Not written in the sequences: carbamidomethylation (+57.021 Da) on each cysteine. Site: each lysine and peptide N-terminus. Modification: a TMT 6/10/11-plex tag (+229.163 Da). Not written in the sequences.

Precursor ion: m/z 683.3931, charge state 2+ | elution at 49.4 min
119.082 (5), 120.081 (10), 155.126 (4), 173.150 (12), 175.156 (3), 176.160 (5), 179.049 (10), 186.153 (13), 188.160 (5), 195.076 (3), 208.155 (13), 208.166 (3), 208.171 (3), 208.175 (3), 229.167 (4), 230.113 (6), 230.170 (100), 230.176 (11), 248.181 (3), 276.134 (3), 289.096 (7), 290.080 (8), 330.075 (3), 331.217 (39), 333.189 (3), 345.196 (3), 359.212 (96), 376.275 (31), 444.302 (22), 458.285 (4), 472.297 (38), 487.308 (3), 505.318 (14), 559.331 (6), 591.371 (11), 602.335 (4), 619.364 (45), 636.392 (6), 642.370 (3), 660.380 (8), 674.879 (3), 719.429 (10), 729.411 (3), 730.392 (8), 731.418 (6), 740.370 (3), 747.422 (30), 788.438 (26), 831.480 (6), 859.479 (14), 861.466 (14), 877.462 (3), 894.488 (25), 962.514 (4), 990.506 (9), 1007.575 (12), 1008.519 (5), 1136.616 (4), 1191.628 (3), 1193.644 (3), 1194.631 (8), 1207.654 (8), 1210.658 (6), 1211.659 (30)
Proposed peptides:
1. EIFQNEK (prob. 0.99)
PTMs: only the fixed ones | Chemical formula: C56[13C]8H102N12[15N]2O18 | Calculated mass: 1364.7706 Da | Error: +0.8 ppm | Bond coverage: 6 of 6 | Protein's organism: Homo sapiens | Precursor neutral mass: 1364.772 Da | Order not fixed by the main ion series: none
Peak annotations:
376.275	y1
505.318	y2
894.488	y5
1007.575	y6
359.212	b1
472.297	b2
619.364	b3
747.422	b4
861.466	b5
990.506	b6
487.308	y2-H2O
602.335	y3-NH3
877.462	y5-NH3
729.411	b4-H2O
730.392	b4-NH3
331.217	a1
444.302	a2
591.371	a3
719.429	a4
962.514	a6
674.879	precursor-NH3++
276.134	internal-FQ
120.081	immonium F
230.170	intact tag

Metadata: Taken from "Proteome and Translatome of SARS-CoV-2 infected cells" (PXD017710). Source organism: Homo sapiens. Recorded for this sample: run type: fraction series; material: cells; fraction: 3. The protein sample was treated with trypsin for digestion. Fragmentation: HCD; instrument: Q Exactive HF.